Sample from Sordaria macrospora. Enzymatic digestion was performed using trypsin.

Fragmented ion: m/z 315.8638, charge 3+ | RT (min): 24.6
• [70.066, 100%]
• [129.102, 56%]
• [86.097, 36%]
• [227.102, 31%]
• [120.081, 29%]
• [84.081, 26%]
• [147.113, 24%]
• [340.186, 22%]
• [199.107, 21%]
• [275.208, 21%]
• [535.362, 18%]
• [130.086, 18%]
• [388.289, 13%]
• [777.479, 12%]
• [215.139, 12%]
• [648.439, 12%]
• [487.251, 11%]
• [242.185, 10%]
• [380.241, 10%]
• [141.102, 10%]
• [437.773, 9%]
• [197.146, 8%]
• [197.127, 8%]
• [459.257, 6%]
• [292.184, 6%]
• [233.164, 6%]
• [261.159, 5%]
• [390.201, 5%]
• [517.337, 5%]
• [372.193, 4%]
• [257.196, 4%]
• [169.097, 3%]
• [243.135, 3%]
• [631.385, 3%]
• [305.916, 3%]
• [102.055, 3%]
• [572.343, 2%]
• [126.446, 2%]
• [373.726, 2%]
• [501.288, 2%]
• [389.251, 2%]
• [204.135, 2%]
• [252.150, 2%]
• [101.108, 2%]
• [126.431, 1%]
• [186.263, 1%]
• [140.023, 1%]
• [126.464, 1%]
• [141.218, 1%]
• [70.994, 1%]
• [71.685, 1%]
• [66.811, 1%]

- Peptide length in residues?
  8 residues.

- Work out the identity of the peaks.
  147.113 (y1), 275.208 (y2), 388.289 (y3), 535.362 (y4), 648.439 (y5), 777.479 (y6), 389.251 (y6++), 437.773 (y7++), 292.184 (y7+++), 169.097 (b2), 129.102 (y1-H2O), 130.086 (y1-NH3), 257.196 (y2-H2O), 380.241 (y6-H2O++), 141.102 (a2), 199.107 (internal-PE-CO), 215.139 (internal-EL-CO), 227.102 (internal-PE), 233.164 (internal-LF-CO), 242.185 (internal-LK), 243.135 (internal-EL), 261.159 (internal-LF), 340.186 (internal-PEL), 372.193 (internal-ELF-H2O), 390.201 (internal-ELF), 487.251 (internal-PELF), 70.066 (immonium P), 84.081 (immonium K-NH3), 86.097 (immonium L/I), 101.108 (immonium K), 102.055 (immonium E), 120.081 (immonium F)

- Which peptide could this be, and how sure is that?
  APELFLKK (confidence 0.99)